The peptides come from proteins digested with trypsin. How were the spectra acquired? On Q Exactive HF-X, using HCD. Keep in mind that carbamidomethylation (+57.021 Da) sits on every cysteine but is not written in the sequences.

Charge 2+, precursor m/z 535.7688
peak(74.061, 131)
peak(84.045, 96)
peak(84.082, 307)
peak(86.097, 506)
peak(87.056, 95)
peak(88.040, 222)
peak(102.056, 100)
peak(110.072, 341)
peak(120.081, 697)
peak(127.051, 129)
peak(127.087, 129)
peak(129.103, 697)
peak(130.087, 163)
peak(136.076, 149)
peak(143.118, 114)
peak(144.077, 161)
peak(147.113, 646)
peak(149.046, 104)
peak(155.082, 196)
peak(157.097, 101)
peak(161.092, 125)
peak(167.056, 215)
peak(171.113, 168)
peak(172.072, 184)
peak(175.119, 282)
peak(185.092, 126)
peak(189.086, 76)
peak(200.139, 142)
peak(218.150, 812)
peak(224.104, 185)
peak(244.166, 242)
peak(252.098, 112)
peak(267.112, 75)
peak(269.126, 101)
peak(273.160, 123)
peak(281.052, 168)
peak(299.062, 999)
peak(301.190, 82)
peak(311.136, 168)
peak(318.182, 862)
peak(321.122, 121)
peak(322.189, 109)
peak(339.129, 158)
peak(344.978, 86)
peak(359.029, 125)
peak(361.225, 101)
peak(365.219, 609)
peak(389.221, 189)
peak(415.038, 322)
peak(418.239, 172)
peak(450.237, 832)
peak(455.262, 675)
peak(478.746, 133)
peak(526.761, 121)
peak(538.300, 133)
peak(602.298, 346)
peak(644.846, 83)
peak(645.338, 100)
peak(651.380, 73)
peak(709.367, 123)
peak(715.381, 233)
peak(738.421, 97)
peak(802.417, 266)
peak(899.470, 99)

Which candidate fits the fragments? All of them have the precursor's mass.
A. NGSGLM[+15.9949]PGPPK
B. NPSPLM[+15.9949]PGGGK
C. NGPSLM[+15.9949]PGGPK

NGPSLM[+15.9949]PGGPK, option C. In terms of matched b and y ions, the counts are 6 for A, 3 for B and 12 for C.

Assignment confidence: 99%
Interpreted peaks: y_1 (147.11) | y_2 (244.17) | y_3 (301.19) | y_5 (455.26) | y_6 (602.30) | y_7 (715.38) | y_8 (802.42) | y_9 (899.47) | y_9++ (450.24) | y_10++ (478.75) | b_2 (172.07) | b_3 (269.13) | y_1-H2O (129.10) | y_1-NH3 (130.09) | y_6-CH4SO (538.30) | y_7-CH4SO (651.38) | y_8-CH4SO (738.42) | y_9-CH4SO++ (418.24) | b_3-NH3 (252.10) | b_4-NH3 (339.13) | a_1 (87.06) | a_2 (144.08) | precursor-H2O++ (526.76) | imm K-NH3 (84.08) | imm L/I (86.10)